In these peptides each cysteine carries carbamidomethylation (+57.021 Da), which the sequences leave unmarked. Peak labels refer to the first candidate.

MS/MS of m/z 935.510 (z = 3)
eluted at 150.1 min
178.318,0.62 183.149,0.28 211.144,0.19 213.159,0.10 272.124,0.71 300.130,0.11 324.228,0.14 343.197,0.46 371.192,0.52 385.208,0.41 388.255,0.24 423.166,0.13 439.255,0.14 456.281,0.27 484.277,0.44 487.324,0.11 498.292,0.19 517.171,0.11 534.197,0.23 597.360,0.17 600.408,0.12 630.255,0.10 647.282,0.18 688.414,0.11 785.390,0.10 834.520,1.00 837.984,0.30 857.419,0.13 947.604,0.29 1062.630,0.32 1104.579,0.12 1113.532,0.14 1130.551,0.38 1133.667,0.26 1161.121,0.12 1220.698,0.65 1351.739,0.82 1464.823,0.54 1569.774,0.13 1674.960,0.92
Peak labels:
388.26  y4
487.32  y5 +V
600.41  y6 +L
834.52  y8 +PH
947.60  y9 +L
1062.63  y10 +D
1133.67  y11 +A
1220.70  y12 +S
1351.74  y13 +M
1464.82  y14 +I
1674.96  y16 +PI
837.98  y16++
1104.58  y21++
1161.12  y22++ +L
272.12  b3 +VGD
371.19  b4 +V
484.28  b5 +I
597.36  b6 +L
1130.55  b11
1113.53  b11-NH3
343.20  a4
456.28  a5
183.15  internal PI-CO
211.14  internal PI
213.16  internal VI
300.13  internal NGQ
324.23  internal PII
385.21  internal GDVI
Putative peptide: VGDVILSM(ox)NGQPIIMSADLPHLVGALK
Confidence: 0.99
Other candidates: none found
PTMs: oxidation on M8
Matched intensity: 82%
Cleavages seen: 15 of 26
Neutral mass: 2803.508 Da
Residues the ladder does not order: V1-D3, S7-Q11, P12-I13, P20-H21, G24-K27

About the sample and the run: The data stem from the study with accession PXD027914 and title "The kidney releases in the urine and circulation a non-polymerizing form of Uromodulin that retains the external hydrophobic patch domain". Sample details: organism: Homo sapiens; method: Orbitrap Fusion Lumos, trypsin digest, EThcD. Proteolysis: trypsin. Spectra were acquired by HCD fragmentation.